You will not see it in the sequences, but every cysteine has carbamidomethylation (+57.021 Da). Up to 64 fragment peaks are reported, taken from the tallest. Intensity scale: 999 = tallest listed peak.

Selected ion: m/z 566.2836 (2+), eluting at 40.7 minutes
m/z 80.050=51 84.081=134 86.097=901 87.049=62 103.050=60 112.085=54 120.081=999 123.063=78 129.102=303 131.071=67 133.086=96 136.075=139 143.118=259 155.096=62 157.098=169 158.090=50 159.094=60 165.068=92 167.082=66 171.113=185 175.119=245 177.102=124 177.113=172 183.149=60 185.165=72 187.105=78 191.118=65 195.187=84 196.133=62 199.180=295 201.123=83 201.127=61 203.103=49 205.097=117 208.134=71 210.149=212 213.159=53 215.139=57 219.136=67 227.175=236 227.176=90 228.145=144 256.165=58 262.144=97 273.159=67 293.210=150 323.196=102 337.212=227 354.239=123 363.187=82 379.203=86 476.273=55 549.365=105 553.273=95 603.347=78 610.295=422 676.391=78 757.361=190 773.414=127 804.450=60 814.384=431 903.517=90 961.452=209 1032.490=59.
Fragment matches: 175.119 -> y1 | 553.273 -> y5 | 610.295 -> y6 | 757.361 -> y7 | 814.384 -> y8 | 961.452 -> y9 | 1032.490 -> y10 | 171.113 -> b2 | 158.090 -> y1-NH3 | 143.118 -> a2 | 120.081 -> imm. F
Suggested sequence: VAFGFGGFSSR, very high, 99%
Mods: none
Calculated mass: 1130.5509 Da
Backbone bonds with an ion: 7 of 10
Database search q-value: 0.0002
Source protein: DNA-directed RNA polymerase III subunit RPC4 (LOC112278797, A0A2K1L1P2)
Residues: 105-115
Precursor neutral mass: 1130.553 Da
Residues whose order the peaks leave open: G7-S10

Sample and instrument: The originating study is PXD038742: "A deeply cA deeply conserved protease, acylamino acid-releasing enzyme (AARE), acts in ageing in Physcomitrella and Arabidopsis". Sample conditions: organism: Physcomitrella patens. For digestion, trypsin was used. Instrument used: Q Exactive.